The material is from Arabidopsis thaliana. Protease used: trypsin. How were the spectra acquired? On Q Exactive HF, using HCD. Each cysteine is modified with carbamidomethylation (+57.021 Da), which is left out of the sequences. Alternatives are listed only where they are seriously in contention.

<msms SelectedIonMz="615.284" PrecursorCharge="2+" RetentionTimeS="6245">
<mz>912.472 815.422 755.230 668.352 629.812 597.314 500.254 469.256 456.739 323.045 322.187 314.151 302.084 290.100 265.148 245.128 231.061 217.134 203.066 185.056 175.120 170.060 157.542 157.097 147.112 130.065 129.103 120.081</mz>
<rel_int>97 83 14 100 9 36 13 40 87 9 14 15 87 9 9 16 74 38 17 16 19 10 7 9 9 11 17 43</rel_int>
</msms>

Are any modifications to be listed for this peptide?
No modification to report.

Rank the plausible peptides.
- DDSPFAQFFR, very high

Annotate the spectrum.
668.352 → y5
912.472 → y7
456.739 → y7 2+
815.422 → y6
231.061 → b2
120.081 → imm F
469.256 → y3
217.134 → int(PF-CO)
597.314 → y4
175.120 → y1
203.066 → a2
245.128 → int(PF)
322.187 → y2
500.254 → y8 2+
290.100 → a3

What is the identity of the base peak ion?
The peak at m/z 668.352 is assigned to y5, which represents the last 5 residues (AQFFR), charge 1+.

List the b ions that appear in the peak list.
b2.

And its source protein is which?
Uncharacterized protein At5g13720 (At5g13720, Q8L645), residues 68 to 77; number of other genes with the same peptide: 2.

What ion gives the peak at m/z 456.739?
m/z 456.739, ion y7 2+, the last 7 residues (PFAQFFR), charge 2+.